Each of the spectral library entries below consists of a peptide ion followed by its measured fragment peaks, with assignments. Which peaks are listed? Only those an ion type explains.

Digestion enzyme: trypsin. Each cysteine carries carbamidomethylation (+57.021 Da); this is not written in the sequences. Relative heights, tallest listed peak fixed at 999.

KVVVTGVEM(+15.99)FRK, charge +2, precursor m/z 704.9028
mz=101.11, rel=31, annotation=a1
mz=129.10, rel=999, annotation=y1-H2O
mz=130.09, rel=95, annotation=y1-NH3
mz=147.11, rel=192, annotation=y1
mz=309.23, rel=29, annotation=b3-H2O
mz=327.24, rel=82, annotation=b3
mz=398.31, rel=37, annotation=a4
mz=426.31, rel=71, annotation=b4
mz=492.25, rel=29, annotation=y8++
mz=591.32, rel=85, annotation=y10++
mz=640.85, rel=36, annotation=y11++
mz=696.39, rel=45, annotation=parent-NH3++
mz=726.37, rel=42, annotation=y5
mz=882.45, rel=125, annotation=y7
mz=983.49, rel=229, annotation=y8
mz=1018.57, rel=90, annotation=y9-CH4SO
mz=1082.57, rel=153, annotation=y9
mz=1117.63, rel=95, annotation=y10-CH4SO
mz=1181.63, rel=157, annotation=y10
Assignment confidence: 99%